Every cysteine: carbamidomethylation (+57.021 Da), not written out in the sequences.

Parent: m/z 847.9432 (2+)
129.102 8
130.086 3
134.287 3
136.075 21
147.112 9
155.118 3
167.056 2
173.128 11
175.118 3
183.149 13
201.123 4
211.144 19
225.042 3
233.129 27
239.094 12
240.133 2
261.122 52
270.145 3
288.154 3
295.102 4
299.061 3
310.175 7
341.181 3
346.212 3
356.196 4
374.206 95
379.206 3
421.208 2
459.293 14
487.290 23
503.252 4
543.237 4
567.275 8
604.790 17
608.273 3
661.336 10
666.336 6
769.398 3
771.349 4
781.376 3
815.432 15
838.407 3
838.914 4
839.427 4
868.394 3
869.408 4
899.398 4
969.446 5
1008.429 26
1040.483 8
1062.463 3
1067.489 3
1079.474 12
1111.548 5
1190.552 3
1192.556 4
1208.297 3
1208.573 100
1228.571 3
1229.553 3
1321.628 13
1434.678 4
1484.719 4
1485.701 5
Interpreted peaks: {"y1 +K": 147.112, "y2 +Y": 310.175, "y4 +EQ": 567.275, "y5 +V": 666.336, "y6 +D": 781.376, "y7 +S": 868.394, "y8 +T": 969.446, "y9 +A": 1040.483, "y11 +PA": 1208.573, "y11^2+": 604.790, "y12^2+ +L": 661.336, "y13 +Y": 1484.719, "b2 +IP": 211.144, "b3 +Y": 374.206, "b4 +L": 487.290, "y1-H2O": 129.102, "y1-NH3": 130.086, "y3-NH3": 421.208, "y11-H2O": 1190.552, "b3-H2O": 356.196, "a2": 183.149, "a3": 346.212, "a4": 459.293, "precursor-NH3^2+": 839.427, "internal PY-CO": 233.129, "internal PAA": 240.133, "internal PY": 261.122, "internal PAAT": 341.181, "internal PAATSD": 543.237, "immonium Y": 136.075}
Possible identities:
- IPYLPAATSDVEQYK, 0.90
PTMs: none | Elemental formula: C78H119N17O25 | Monoisotopic mass: 1693.8563 Da | Mass error: +9.2 ppm | Bond coverage: 11 of 14 | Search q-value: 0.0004 | Source protein: Protein ELFN1 (Elfn1, Q8C8T7) | Protein's organism: Mus musculus | Neutral mass: 1693.872 Da | Order not fixed by the main ion series: I1-P2, P5-A6, E12-Q13

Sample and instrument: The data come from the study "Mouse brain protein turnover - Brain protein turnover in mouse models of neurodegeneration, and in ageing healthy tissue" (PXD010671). Source species: Mus musculus. The enzyme used for digestion was trypsin. Spectra were recorded on Q Exactive using HCD fragmentation.